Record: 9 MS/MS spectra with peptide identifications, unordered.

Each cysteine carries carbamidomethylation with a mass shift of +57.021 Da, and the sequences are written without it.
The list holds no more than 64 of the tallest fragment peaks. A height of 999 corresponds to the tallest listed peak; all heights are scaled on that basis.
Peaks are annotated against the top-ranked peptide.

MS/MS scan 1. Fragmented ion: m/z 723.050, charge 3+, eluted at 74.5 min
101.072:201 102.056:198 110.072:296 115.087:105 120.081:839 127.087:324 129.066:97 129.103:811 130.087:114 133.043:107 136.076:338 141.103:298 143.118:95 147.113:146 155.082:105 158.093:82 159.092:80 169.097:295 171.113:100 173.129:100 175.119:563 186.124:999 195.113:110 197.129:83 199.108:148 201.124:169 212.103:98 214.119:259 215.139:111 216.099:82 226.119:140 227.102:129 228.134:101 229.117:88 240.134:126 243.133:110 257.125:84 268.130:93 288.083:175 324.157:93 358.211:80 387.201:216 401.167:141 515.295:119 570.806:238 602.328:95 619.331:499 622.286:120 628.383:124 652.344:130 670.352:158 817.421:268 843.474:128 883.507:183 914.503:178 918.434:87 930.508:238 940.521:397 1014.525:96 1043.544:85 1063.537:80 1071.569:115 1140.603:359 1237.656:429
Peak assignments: 175.119 y_1, 387.201 y_3, 515.295 y_4, 628.383 y_5, 843.474 y_7, 914.503 y_8, 1043.544 y_9, 1140.603 y_10, 570.806 y_10^2, 1237.656 y_11, 619.331 y_11^2, 670.352 b_7, 817.421 b_8, 930.508 b_9, 158.093 y_1-17, 240.134 b_2-17, 652.344 b_7-18, 226.119 internal-GAP, 257.125 internal-QGA, 324.157 internal-PPE, 358.211 internal-FLP, 101.072 imm Q, 102.056 imm E, 120.081 imm F
Suggested sequence: KQGAPTSFLPPEASQLKPDR [0.90]
Monoisotopic mass: 2166.1433 Da

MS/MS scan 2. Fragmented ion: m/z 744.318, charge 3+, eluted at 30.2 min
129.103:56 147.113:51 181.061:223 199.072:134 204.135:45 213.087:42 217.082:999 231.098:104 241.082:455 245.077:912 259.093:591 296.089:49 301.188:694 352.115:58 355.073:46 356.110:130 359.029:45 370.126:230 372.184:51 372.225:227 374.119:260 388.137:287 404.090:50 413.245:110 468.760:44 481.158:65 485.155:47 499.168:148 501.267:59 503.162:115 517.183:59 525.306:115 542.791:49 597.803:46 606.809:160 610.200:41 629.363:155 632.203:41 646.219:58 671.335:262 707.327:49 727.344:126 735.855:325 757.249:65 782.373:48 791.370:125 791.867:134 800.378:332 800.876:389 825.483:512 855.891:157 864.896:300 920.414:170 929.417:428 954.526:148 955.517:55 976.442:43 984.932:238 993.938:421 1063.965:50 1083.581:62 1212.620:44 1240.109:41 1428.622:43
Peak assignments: 147.113 y_1, 204.135 y_2, 301.188 y_3, 372.225 y_4, 501.267 y_5, 629.363 y_6, 825.483 y_8, 413.245 y_8^2, 954.526 y_9, 1212.620 y_11, 606.809 y_11^2, 671.335 y_12^2, 735.855 y_13^2, 800.378 y_14^2, 864.896 y_15^2, 929.417 y_16^2, 993.938 y_17^2, 245.077 b_2, 374.119 b_3, 503.162 b_4, 632.203 b_5, 129.103 y_1-18, 468.760 y_9-18^2, 597.803 y_11-18^2, 727.344 y_13-17^2, 791.370 y_14-18^2, 791.867 y_14-17^2, 855.891 y_15-18^2, 920.414 y_16-18^2, 984.932 y_17-18^2, 356.110 b_3-18, 485.155 b_4-18, 217.082 a_2, 231.098 internal-EE-28, 241.082 internal-EE-18, 259.093 internal-EE, 370.126 internal-EEE-18, 388.137 internal-EEE, 525.306 internal-PVKEA, 800.876 y_14^2 13C
Suggested sequence: DEEEEEEEEEEPVKEAPGK [0.99]
Monoisotopic mass: 2229.9285 Da

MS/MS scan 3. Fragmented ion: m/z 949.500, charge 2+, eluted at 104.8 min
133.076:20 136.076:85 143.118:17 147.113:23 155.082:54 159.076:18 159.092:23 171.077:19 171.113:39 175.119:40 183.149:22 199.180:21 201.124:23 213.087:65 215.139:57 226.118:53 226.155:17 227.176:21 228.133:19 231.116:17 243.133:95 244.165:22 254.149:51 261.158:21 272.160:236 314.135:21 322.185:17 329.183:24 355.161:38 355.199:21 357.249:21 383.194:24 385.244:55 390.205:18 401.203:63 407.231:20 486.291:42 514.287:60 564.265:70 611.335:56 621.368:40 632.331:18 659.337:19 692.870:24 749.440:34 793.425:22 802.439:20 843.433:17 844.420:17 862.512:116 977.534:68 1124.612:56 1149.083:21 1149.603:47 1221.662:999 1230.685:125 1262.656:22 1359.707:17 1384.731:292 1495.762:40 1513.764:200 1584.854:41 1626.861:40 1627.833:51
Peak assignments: 175.119 y_1, 322.185 y_2, 621.368 y_5, 749.440 y_6, 862.512 y_7, 977.534 y_8, 1124.612 y_9, 1221.662 y_10, 611.335 y_10^2, 1384.731 y_11, 692.870 y_11^2, 1513.764 y_12, 1626.861 y_13, 159.076 b_2, 272.160 b_3, 385.244 b_4, 514.287 b_5, 1495.762 y_12-18, 254.149 b_3-18, 659.337 b_6-18, 244.165 a_3, 357.249 a_4, 486.291 a_5, 143.118 internal-GI-28, 171.113 internal-GI, 199.180 internal-II-28, 215.139 internal-IE-28, 227.176 internal-II, 243.133 internal-IE, 261.158 internal-IF, 329.183 internal-LQS, 136.076 imm Y
Suggested sequence: TGIIEYPFDLQSVIFR [0.99]
Monoisotopic mass: 1896.9985 Da

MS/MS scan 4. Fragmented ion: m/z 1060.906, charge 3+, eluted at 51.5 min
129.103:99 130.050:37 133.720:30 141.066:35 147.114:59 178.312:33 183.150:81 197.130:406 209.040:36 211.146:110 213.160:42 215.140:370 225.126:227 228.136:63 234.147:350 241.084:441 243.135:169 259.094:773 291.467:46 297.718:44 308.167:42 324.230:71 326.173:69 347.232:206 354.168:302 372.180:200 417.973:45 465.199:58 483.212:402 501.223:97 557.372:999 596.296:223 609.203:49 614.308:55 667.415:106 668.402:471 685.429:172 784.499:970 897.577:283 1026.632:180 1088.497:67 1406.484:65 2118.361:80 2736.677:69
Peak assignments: 147.114 y_1, 234.147 y_2, 347.232 y_3, 557.372 y_5, 685.429 y_6, 784.499 y_7, 897.577 y_8, 1026.632 y_9, 130.050 b_1, 129.103 y_1-18, 667.415 y_6-18, 668.402 y_6-17, 183.150 internal-PI-28, 211.146 internal-PI, 213.160 internal-IV, 215.140 internal-IE-28, 225.126 internal-IE-18, 228.136 internal-VQ, 241.084 internal-EE-18, 243.135 internal-IE, 259.094 internal-EE, 324.230 internal-PII, 354.168 internal-ELE-18, 372.180 internal-ELE, 501.223 internal-ELEE
Suggested sequence: (+42.01)-SHQDADIEDFKAKKKELEEIVQPIISK [0.90]
Monoisotopic mass: 3179.6714 Da

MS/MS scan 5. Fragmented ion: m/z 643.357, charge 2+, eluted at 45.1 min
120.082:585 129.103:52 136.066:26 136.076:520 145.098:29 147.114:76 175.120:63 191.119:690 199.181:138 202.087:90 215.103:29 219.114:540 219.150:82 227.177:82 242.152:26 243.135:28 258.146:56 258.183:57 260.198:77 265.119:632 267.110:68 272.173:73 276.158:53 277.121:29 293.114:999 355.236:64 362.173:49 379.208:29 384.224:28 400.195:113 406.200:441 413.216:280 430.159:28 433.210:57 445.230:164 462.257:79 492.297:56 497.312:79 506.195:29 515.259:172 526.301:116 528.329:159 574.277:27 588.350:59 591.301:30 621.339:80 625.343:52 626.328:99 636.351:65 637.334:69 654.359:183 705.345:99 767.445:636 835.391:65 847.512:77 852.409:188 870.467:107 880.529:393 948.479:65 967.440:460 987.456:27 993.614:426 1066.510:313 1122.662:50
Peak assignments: 147.114 y_1, 276.158 y_2, 413.216 y_3, 526.301 y_4, 654.359 y_5, 767.445 y_6, 384.224 y_6^2, 880.529 y_7, 993.614 y_8, 497.312 y_8^2, 1122.662 y_9, 293.114 b_2, 406.200 b_3, 129.103 y_1-18, 258.146 y_2-18, 636.351 y_5-18, 637.334 y_5-17, 265.119 a_2, 199.181 internal-LI-28, 227.177 internal-LI, 242.152 internal-IQ, 243.135 internal-EL, 267.110 internal-HE, 355.236 internal-IIQ, 379.208 internal-QLH, 492.297 internal-IQLH, 136.076 imm Y
Suggested sequence: YELIIQLHEK [0.90]
Monoisotopic mass: 1284.7078 Da

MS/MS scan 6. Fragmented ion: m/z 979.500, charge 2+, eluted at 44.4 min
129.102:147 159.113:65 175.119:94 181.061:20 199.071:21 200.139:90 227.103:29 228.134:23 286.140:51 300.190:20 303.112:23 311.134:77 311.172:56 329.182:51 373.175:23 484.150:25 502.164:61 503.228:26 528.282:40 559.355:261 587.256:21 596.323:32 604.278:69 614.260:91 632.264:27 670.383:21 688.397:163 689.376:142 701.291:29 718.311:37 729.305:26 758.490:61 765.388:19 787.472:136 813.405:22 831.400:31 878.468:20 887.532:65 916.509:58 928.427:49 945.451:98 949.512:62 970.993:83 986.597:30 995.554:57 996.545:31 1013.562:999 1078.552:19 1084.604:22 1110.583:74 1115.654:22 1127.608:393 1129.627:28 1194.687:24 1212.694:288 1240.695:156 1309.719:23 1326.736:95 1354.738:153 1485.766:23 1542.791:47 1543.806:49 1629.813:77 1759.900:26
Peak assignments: 175.119 y_1, 559.355 y_5, 688.397 y_6, 787.472 y_7, 916.509 y_8, 1013.562 y_9, 1127.608 y_10, 1240.695 y_11, 1354.738 y_12, 1485.766 y_13, 1542.791 y_14, 1629.813 y_15, 670.383 y_6-18, 995.554 y_9-18, 996.545 y_9-17, 1110.583 y_10-17, 200.139 internal-NL-28, 227.103 internal-PE, 228.134 internal-NL, 286.140 internal-VEG, 303.112 internal-GMN, 1543.806 y_14 13C
Suggested sequence: (+43.01)-RESGMNLNPEVEGTLIR [0.90]
Monoisotopic mass: 1956.9687 Da

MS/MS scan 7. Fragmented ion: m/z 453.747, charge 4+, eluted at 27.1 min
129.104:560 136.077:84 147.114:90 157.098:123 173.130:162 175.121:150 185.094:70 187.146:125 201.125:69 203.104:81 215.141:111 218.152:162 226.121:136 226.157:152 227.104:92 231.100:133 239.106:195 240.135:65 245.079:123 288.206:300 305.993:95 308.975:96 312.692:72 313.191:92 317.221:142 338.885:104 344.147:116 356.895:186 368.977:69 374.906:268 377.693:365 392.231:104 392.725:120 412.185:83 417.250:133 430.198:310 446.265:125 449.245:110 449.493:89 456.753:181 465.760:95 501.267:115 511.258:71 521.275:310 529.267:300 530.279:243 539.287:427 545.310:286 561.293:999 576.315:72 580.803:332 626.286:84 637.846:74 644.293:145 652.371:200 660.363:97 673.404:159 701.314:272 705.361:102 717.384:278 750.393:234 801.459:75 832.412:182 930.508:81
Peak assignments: 175.121 y_1, 288.206 y_2, 417.250 y_3, 545.310 y_4, 673.404 y_5, 801.459 y_6, 930.508 y_7, 465.760 y_7^2, 530.279 y_8^2, 580.803 y_9^2, 750.393 y_12^2, 185.094 b_2, 313.191 b_3, 157.098 b_3^2, 539.287 b_5, 652.371 b_6, 392.725 y_6-17^2, 456.753 y_7-18^2, 392.231 b_4-18, 521.275 b_5-18, 449.245 p-18^4, 449.493 p-17^4
Suggested sequence: SPKPELTEEQKQEIR [0.99]
Monoisotopic mass: 1810.9425 Da
Further peaks fit a co-eluting peptide: KGDEVDGVDEVAK [z=3] - 147.114 y_1, 218.152 y_2, 317.221 y_3, 430.198 b_4, 446.265 y_4, 529.267 b_5, 561.293 y_5, 644.293 b_6, 660.363 y_6, 701.314 b_7, 717.384 y_7, 832.412 y_8

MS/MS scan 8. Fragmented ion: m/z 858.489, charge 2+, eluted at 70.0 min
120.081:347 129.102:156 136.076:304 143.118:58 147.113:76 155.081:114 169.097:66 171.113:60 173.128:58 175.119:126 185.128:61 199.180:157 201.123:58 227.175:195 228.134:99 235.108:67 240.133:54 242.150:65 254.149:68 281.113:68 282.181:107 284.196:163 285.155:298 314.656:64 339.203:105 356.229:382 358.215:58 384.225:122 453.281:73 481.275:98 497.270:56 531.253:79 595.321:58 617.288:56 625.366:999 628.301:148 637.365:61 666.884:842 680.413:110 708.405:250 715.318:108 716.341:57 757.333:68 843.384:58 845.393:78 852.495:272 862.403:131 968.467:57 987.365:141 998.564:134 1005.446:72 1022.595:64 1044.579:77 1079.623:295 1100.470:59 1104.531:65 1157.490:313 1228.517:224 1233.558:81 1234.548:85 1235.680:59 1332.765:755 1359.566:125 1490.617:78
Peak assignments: 147.113 y_1, 625.366 y_7, 852.495 y_10, 1022.595 y_12, 1079.623 y_13, 1332.765 y_16, 666.884 y_16^2, 228.134 b_3, 285.155 b_4, 384.225 b_5, 481.275 b_6, 637.365 b_8, 129.102 y_1-18, 201.123 y_2-17, 356.229 a_5, 453.281 a_6, 143.118 internal-GL-28, 155.081 internal-PG, 169.097 internal-PA, 171.113 internal-GL, 240.133 internal-PAA, 254.149 internal-GVP
Suggested sequence: GGLGVPGVGGLGGIPPAAAAK [0.90]
Monoisotopic mass: 1714.9730 Da

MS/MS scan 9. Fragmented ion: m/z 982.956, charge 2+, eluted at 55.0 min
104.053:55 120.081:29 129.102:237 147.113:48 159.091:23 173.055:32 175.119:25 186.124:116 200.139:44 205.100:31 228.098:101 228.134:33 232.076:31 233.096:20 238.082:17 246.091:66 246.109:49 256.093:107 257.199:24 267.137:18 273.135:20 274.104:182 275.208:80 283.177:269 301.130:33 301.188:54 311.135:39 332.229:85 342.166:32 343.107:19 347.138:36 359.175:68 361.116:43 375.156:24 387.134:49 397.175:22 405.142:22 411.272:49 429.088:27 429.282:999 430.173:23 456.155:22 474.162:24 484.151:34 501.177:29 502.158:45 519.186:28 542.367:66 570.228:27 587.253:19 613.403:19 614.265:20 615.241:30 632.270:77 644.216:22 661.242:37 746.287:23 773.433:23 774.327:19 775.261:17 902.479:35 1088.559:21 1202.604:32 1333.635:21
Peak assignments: 147.113 y_1, 275.208 y_2, 332.229 y_3, 429.282 y_4, 542.367 y_5, 613.403 y_6, 773.433 y_7, 902.479 y_8, 1088.559 y_9, 1202.604 y_10, 1333.635 y_11, 173.055 b_2, 274.104 b_3, 405.142 b_4, 519.186 b_5, 632.270 b_6, 129.102 y_1-18, 257.199 y_2-18, 411.272 y_4-18, 256.093 b_3-18, 387.134 b_4-18, 501.177 b_5-18, 502.158 b_5-17, 614.265 b_6-18, 615.241 b_6-17, 746.287 b_7-17, 246.109 a_3, 186.124 internal-GK, 200.139 internal-NL-28, 205.100 internal-TM-28, 228.134 internal-NL, 232.076 internal-CA, 233.096 internal-TM, 246.091 internal-MN, 273.135 internal-NW-28, 283.177 internal-PGK, 301.130 internal-NW, 343.107 internal-ECA-18, 347.138 internal-TMN, 359.175 internal-MNL, 361.116 internal-ECA, 430.173 internal-NWE, 104.053 imm M, 159.091 imm W
Suggested sequence: DGTMNLMNWECAIPGKK [0.99]
Monoisotopic mass: 1963.8954 Da

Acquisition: The sample analysed here came from Homo sapiens. Which fragmentation method? HCD.